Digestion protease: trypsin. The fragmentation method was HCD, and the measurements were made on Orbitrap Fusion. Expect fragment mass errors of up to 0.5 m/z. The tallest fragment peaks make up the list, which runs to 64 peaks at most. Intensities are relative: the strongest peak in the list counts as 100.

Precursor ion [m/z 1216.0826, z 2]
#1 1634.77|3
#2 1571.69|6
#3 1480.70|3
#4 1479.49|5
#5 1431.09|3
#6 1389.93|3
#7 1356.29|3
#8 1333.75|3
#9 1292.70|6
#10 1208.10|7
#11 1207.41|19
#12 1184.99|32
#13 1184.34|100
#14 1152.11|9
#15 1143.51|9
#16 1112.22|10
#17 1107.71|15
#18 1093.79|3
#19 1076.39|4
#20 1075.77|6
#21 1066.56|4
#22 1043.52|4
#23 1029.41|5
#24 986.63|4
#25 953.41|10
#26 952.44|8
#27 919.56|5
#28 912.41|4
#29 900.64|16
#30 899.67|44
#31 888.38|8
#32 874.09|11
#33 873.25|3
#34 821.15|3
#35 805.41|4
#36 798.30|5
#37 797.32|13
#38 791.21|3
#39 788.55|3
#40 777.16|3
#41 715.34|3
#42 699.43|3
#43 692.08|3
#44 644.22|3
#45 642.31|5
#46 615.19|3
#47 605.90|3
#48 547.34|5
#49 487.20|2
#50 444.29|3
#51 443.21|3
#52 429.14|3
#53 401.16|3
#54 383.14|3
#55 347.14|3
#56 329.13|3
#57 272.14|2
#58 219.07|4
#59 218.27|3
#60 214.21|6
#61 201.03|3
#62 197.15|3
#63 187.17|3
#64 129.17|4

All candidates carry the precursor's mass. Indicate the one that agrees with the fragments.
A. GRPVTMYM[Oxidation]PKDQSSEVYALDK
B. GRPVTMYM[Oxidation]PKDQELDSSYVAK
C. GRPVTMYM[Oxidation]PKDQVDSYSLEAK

Chosen: C (GRPVTMYM[Oxidation]PKDQVDSYSLEAK). In terms of matched b and y ions, the counts are 11 for A, 10 for B and 16 for C.

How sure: 0.95
Assigned peaks:
y1-H2O 129.17
b2-NH3 197.15
b2 214.21
y2 218.27
y3-H2O 329.13
y3 347.14
y4-NH3 443.21
y5 547.34
b6 642.31
b7-NH3 788.55
y7 797.32
y7 13C 798.30
b7 805.41
y8 912.41
b8 952.44
b19^2 1107.71
b20^2 1143.51
prec-H2O^2 1207.41
b11 1292.70
b14 1634.77